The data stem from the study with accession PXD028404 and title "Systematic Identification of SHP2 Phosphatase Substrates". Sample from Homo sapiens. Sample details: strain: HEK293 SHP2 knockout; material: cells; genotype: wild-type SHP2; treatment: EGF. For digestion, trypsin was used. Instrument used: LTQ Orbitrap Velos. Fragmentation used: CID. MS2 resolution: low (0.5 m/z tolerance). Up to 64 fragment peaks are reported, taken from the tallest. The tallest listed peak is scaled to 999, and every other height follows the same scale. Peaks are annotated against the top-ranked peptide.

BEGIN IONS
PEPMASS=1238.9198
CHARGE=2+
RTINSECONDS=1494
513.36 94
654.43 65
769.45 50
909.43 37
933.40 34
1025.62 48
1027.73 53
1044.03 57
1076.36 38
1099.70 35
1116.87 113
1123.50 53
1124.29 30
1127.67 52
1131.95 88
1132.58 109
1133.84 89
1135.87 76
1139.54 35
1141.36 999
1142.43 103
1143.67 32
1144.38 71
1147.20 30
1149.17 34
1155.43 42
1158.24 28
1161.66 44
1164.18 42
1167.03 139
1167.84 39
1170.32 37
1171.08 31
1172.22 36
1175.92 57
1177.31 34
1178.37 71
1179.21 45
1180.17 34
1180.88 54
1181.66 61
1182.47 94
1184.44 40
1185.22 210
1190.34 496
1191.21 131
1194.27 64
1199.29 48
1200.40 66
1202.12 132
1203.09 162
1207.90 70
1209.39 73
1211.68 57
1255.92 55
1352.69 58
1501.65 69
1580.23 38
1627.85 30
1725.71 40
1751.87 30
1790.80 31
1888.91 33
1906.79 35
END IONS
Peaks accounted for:
654.43 y5
769.45 y6 +D
1501.65 y12
513.36 b4
1352.69 b11-H3PO4
1725.71 b14-H3PO4
1888.91 b15-H3PO4
1116.87 b18-H3PO4++
1190.34 precursor-H3PO4++
Proposed peptides: {"RQIDS(ph)S(ph)EEDDDEEDYDNDK": "fairly high"}
Modifications: phosphorylation on S5 and phosphorylation on S6
Theoretical neutral mass: 2475.8112 Da
Precursor error: +5.6 ppm
Share of listed intensity explained: 19%
Source protein: Chromodomain-helicase-DNA-binding protein 1 (CHD1, O14646)
Taxon: Homo sapiens
Residues the ladder does not order: R1-D4, S5-E7, E8-E13, Y15-K19